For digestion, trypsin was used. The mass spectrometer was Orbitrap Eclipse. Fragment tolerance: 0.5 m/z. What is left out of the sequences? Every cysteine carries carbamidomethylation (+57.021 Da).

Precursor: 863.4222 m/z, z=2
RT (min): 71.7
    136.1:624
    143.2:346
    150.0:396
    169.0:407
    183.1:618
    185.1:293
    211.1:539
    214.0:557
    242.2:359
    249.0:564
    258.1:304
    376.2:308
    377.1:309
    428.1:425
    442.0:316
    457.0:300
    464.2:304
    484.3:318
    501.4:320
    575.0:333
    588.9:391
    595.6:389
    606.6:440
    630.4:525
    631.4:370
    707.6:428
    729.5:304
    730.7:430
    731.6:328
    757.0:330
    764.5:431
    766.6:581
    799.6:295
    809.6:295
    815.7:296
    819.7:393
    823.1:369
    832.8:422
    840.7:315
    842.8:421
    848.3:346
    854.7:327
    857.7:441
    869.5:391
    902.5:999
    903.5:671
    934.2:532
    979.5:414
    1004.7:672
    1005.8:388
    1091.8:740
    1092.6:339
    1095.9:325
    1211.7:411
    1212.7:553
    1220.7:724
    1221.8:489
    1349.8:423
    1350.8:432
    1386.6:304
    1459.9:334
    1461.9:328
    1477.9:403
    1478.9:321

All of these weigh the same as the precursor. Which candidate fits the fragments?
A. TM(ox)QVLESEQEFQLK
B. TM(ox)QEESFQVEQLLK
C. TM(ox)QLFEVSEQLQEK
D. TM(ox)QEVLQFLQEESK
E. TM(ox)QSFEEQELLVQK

Candidate B. Ion matches (b and y): 6 for A, 12 for B, 5 for C, 5 for D and 9 for E.

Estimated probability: 99%
Fragment matches:
242.2 y2-H2O+
249.0 b2+
377.1 b3+
501.4 y4+
630.4 y5+
729.5 y6+
854.7 parent-H2O++
857.7 y7+
869.5 b7+
1004.7 y8+
1005.8 y8+ iso1
1091.8 y9+
1092.6 y9+ iso1
1220.7 y10+
1221.8 y10+ iso1
1349.8 y11+
1350.8 y11+ iso1
1477.9 y12+
1478.9 y12+ iso1